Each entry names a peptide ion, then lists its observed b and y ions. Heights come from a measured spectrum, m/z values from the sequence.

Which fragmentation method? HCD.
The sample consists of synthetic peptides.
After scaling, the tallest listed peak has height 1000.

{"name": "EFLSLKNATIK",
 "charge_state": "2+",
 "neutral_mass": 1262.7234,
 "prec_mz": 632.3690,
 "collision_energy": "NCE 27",
 "x": [147.113, 260.197, 277.118, 361.245, 390.202, 394.255, 432.282, 437.771, 477.234, 494.314, 546.325, 567.848, 590.318, 674.420, 787.504, 832.456, 874.536, 903.493, 987.620, 1004.541, 1117.625],
 "relInt": [470, 170, 700, 60, 170, 30, 70, 300, 110, 770, 290, 440, 30, 540, 340, 30, 1000, 60, 520, 170, 130],
 "annotation": ["y1", "y2", "b2", "y3", "b3", "y7^2+", "y4", "y8^2+", "b4", "y9^2+", "y5", "y10^2+", "b5", "y6", "y7", "b7", "y8", "b8", "y9", "b9", "b10"]}

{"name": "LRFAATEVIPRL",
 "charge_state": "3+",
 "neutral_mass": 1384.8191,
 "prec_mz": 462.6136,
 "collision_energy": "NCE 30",
 "x": [193.132, 249.674, 270.192, 288.203, 330.695, 385.256, 395.216, 417.261, 488.298, 498.340, 559.335, 597.408, 660.383, 726.451, 789.425, 827.499, 888.494],
 "relInt": [40, 20, 30, 20, 20, 1000, 30, 20, 90, 410, 220, 420, 120, 110, 460, 20, 210],
 "annotation": ["y3^2+", "y4^2+", "b2", "y2", "b6^2+", "y3", "b7^2+", "b3", "b4", "y4", "b5", "y5", "b6", "y6", "b7", "y7", "b8"]}

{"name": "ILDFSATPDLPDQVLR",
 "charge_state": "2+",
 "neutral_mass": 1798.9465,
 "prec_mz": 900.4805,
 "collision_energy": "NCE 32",
 "x": [175.119, 227.175, 288.203, 342.202, 387.271, 489.271, 515.330, 526.790, 576.303, 577.314, 630.357, 647.340, 727.410, 748.388, 840.494, 955.521, 1052.573, 1153.621, 1224.658, 1311.690, 1458.759, 1573.786],
 "relInt": [50, 100, 30, 260, 10, 10, 150, 30, 30, 10, 10, 40, 230, 20, 400, 50, 1000, 270, 190, 200, 50, 60],
 "annotation": ["y1", "b2", "y2", "b3", "y3", "b4", "y4", "y9^2+", "b5", "y10^2+", "y5", "b6", "y6", "b7", "y7", "y8", "y9", "y10", "y11", "y12", "y13", "y14"]}

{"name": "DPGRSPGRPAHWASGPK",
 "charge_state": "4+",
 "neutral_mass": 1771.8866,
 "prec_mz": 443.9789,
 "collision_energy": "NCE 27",
 "x": [147.113, 244.166, 301.187, 323.171, 376.860, 388.219, 438.887, 459.256, 462.566, 496.257, 510.583, 520.943, 553.294, 564.786, 645.336, 765.371],
 "relInt": [118, 118, 59, 235, 118, 412, 235, 706, 177, 235, 353, 294, 177, 1000, 412, 118],
 "annotation": ["y1", "y2", "y3", "y6^2+", "b11^3+", "y4", "b12^3+", "y5", "b13^3+", "b10^2+", "b15^3+", "y15^3+", "y16^3+", "b11^2+", "y6", "b15^2+"]}

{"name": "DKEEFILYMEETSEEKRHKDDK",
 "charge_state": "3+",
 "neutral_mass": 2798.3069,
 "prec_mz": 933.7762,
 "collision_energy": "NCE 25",
 "x": [147.113, 244.129, 262.140, 373.172, 463.762, 502.214, 649.283, 751.366, 762.367, 815.887, 875.451, 881.407, 962.939, 1019.481, 1076.023, 1149.557, 1214.078, 1269.594, 1278.600],
 "relInt": [182, 545, 182, 455, 91, 273, 364, 91, 364, 91, 273, 455, 636, 1000, 818, 818, 636, 273, 636],
 "annotation": ["y1", "b2", "y2", "b3", "y7^2+", "b4", "b5", "y12^2+", "b6", "y13^2+", "b7", "y14^2+", "y15^2+", "y16^2+", "y17^2+", "y18^2+", "y19^2+", "b20^2+", "y20^2+"]}

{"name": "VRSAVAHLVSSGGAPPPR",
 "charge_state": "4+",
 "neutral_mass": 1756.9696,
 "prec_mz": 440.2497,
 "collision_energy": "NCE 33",
 "x": [175.119, 185.116, 233.642, 272.172, 361.209, 369.224, 417.751, 466.277, 467.285, 510.801, 513.314, 537.314, 554.317, 582.828, 584.352, 611.339, 646.857, 721.410, 834.494, 933.563],
 "relInt": [210, 60, 570, 170, 1000, 730, 680, 920, 510, 130, 40, 30, 40, 90, 330, 300, 20, 260, 70, 30],
 "annotation": ["y1", "y3^2+", "y4^2+", "y2", "b7^2+", "y3", "b8^2+", "y4", "b9^2+", "b10^2+", "b5", "y5", "b11^2+", "b12^2+", "b6", "b13^2+", "b14^2+", "b7", "b8", "b9"]}

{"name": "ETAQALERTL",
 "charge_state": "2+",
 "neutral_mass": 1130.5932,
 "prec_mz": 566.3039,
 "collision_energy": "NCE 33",
 "x": [132.102, 231.098, 233.150, 302.135, 316.192, 389.251, 430.193, 450.233, 501.230, 518.293, 631.377, 702.414, 830.473, 899.458, 901.510, 1002.558],
 "relInt": [10, 90, 40, 10, 30, 160, 20, 10, 20, 430, 630, 1000, 320, 20, 370, 20],
 "annotation": ["y1", "b2", "y2", "b3", "y5^2+", "y3", "b4", "b8^2+", "b5", "y4", "y5", "y6", "y7", "b8", "y8", "y9"]}

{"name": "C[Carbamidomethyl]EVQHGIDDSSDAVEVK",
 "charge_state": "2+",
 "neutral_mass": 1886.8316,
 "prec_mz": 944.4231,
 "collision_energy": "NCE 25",
 "x": [246.181, 654.266, 686.323, 707.781, 799.886, 821.836, 834.420, 1234.580, 1371.639, 1642.665],
 "relInt": [1000, 500, 500, 500, 500, 1000, 500, 1000, 1000, 500],
 "annotation": ["y2", "b5", "y13^2+", "b13^2+", "y15^2+", "b15^2+", "y8", "y12", "y13", "b15"]}

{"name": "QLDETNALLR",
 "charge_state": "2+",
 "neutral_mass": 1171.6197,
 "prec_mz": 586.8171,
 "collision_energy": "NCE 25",
 "x": [175.119, 242.150, 288.203, 344.211, 357.177, 401.287, 408.732, 466.246, 472.324, 486.219, 522.788, 586.367, 687.415, 816.457, 931.484, 1044.568],
 "relInt": [230, 230, 310, 20, 40, 280, 20, 70, 250, 40, 20, 640, 740, 250, 1000, 100],
 "annotation": ["y1", "b2", "y2", "y6^2+", "b3", "y3", "y7^2+", "y8^2+", "y4", "b4", "y9^2+", "y5", "y6", "y7", "y8", "y9"]}

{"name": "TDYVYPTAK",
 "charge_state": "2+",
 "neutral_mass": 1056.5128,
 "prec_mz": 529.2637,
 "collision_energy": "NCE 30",
 "x": [147.113, 217.082, 218.150, 319.198, 380.145, 416.250, 421.226, 479.214, 579.314, 678.382, 841.445, 956.472],
 "relInt": [110, 630, 80, 60, 310, 870, 40, 40, 1000, 550, 700, 140],
 "annotation": ["y1", "b2", "y2", "y3", "b3", "y4", "y7^2+", "b4", "y5", "y6", "y7", "y8"]}